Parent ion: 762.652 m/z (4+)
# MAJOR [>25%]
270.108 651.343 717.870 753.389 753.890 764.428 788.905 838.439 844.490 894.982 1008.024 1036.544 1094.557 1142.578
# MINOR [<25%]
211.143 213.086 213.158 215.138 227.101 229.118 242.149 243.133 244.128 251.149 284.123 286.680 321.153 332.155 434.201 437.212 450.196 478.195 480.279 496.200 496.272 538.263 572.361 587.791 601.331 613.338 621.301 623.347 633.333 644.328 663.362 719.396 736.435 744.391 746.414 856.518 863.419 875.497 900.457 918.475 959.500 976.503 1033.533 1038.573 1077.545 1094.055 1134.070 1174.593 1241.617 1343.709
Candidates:
  LHGETLLPDGPELVAAFLEQETDVAARR (0.99)
Modifications: none
Explained intensity: 84%
Bonds covered: 17 of 27
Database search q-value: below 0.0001
Protein: Coatomer subunit beta (COPbeta, B7FZV8)
Protein positions: 187-214
Observed mass: 3046.579 Da
Ion assignments: 572.361 -> y5 | 286.680 -> y5++ | 1174.593 -> y10 | 587.791 -> y10++ | 644.328 -> y11++ | 717.870 -> y12++ | 753.389 -> y13++ | 788.905 -> y14++ | 838.439 -> y15++ | 894.982 -> y16++ | 959.500 -> y17++ | 1008.024 -> y18++ | 1036.544 -> y19++ | 1094.055 -> y20++ | 1142.578 -> y21++ | 251.149 -> b2 | 437.212 -> b4 | 538.263 -> b5 | 651.343 -> b6 | 764.428 -> b7 | 976.503 -> b9 | 1033.533 -> b10 | 900.457 -> y8-NH3 | 744.391 -> y13-H2O++ | 1134.070 -> y21-NH3++ | 633.333 -> b6-H2O | 746.414 -> b7-H2O | 1241.617 -> b12-H2O | 621.301 -> b12-H2O++ | 623.347 -> a6 | 736.435 -> a7 | 211.143 -> int LP | 213.086 -> int PD | 213.158 -> int LV | 215.138 -> int TL | 227.101 -> int PE | 242.149 -> int VAA | 243.133 -> int EL | 270.108 -> int PDG | 284.123 -> int GPE | 496.200 -> int PDGPE | 753.890 -> y13++ iso1 | 1094.557 -> y20++ iso1

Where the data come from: Sample from Phaeodactylum tricornutum. Experimental condition: material: cells. Proteolytic enzyme: trypsin. Note that the instrument was Q Exactive Plus.